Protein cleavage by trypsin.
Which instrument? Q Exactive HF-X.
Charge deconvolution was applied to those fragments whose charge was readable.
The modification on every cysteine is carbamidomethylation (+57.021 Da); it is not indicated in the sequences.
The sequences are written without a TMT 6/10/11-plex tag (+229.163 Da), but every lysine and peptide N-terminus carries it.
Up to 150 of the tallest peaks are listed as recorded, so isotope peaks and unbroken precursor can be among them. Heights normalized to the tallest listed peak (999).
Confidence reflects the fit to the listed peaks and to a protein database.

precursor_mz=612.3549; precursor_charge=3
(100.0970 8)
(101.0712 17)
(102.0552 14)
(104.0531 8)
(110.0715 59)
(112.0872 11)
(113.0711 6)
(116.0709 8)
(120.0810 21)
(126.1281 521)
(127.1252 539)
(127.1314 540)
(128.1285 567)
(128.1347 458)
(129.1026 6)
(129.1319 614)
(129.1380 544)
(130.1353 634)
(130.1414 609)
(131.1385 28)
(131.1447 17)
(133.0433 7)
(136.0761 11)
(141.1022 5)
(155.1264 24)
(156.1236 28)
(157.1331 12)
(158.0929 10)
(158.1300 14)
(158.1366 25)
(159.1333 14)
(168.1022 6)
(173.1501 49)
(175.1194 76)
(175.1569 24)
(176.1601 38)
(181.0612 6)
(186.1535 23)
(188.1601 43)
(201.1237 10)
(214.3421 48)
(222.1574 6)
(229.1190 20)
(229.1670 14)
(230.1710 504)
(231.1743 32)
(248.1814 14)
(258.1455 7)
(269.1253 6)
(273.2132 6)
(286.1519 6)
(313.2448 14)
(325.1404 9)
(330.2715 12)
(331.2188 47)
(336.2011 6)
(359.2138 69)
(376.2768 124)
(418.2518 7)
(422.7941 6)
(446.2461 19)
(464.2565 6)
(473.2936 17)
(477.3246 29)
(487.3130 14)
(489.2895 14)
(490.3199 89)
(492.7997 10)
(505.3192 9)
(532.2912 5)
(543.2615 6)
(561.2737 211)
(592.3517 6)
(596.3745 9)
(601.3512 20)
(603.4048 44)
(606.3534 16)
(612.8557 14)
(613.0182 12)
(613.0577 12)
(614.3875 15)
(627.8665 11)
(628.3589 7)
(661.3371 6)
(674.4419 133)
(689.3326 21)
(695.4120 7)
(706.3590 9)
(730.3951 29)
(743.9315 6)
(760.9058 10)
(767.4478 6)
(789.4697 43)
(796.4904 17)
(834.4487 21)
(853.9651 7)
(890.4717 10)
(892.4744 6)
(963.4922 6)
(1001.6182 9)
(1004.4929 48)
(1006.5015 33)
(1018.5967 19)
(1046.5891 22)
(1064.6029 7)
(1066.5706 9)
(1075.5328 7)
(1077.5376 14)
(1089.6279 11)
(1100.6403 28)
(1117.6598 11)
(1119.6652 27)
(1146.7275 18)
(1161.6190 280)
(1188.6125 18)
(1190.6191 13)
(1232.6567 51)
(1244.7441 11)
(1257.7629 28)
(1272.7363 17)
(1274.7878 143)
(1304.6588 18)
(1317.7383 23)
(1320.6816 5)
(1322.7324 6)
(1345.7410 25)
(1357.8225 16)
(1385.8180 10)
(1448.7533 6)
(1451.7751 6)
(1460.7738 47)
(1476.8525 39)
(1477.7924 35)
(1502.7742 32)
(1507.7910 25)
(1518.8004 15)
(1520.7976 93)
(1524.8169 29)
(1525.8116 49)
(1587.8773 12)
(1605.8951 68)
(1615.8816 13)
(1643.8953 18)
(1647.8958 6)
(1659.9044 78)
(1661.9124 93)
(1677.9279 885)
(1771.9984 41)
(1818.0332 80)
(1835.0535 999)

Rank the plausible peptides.
ESDQKDALNK (confident, 99%)

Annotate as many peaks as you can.
376.2768 y1
490.3199 y2
603.4048 y3
674.4419 y4
789.4697 y5
1146.7275 y6
1274.7878 y7
695.4120 y8(2+)
1476.8525 y9
359.2138 b1
446.2461 b2
561.2737 b3
689.3326 b4
1046.5891 b5
1161.6190 b6
1232.6567 b7
1345.7410 b8
730.3951 b9(2+)
473.2936 y2-NH3
1257.7629 y7-NH3
543.2615 b3-H2O
331.2188 a1
418.2518 a2
661.3371 a4
1018.5967 a5
1317.7383 a8
606.3534 prec-H2O(3+)
1835.0535 prec
601.3512 int DQK
101.0712 imm Q
102.0552 imm E
230.1710 tag ion
126.1281 reporter ion
127.1252 reporter ion
127.1314 reporter ion
128.1285 reporter ion
128.1347 reporter ion
129.1319 reporter ion
129.1380 reporter ion
130.1353 reporter ion
130.1414 reporter ion
131.1385 reporter ion
131.1447 reporter ion
231.1743 tag ion iso1

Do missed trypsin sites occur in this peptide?
1 skipped, after K5.